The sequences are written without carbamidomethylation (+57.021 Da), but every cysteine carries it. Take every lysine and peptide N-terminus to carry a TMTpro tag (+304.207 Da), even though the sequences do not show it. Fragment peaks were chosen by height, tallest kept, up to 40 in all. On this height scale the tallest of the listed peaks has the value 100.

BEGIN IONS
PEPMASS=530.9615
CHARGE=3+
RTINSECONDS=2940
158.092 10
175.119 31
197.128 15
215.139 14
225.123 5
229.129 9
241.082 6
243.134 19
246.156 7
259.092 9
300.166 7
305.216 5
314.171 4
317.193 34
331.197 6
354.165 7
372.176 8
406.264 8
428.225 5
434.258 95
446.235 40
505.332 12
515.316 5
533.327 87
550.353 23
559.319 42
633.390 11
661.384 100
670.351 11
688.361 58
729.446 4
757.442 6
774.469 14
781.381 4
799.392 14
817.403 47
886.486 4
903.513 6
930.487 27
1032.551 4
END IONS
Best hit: EVQLEELEAAR
Reliability: confident
Mods: only the fixed ones | Calculated monoisotopic mass: 1589.8585 Da | Mass error: +2.6 ppm | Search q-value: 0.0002 | Species: Homo sapiens
Peak assignments: 158.09 = y1-NH3 | 175.12 = y1 | 215.14 = int. LE-CO | 225.12 = int. LE-H2O | 229.13 = y2-NH3 | 241.08 = int. EE-H2O | 243.13 = int. LE | 246.16 = y2 | 259.09 = int. EE | 300.17 = y3-NH3 | 305.22 = tag ion | 314.17 = int. LEA | 317.19 = y3 | 354.17 = int. LEE-H2O | 372.18 = int. LEE | 406.26 = a1 | 428.23 = y4-H2O | 434.26 = b1 | 446.24 = y4 | 505.33 = a2 | 515.32 = b2-H2O | 533.33 = b2 | 559.32 = y5 | 633.39 = a3 | 661.38 = b3 | 670.35 = y6-H2O | 688.36 = y6 | 757.44 = b4-NH3 | 774.47 = b4 | 799.39 = y7-H2O | 817.40 = y7 | 886.49 = b5-NH3 | 903.51 = b5 | 930.49 = y8 | 1032.55 = b6

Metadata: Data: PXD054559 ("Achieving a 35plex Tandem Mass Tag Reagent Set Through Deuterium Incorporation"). Organism of origin: Homo sapiens. Conditions of this sample: material: cells. Proteins were subjected to digestion with trypsin. Method used for fragmentation: HCD.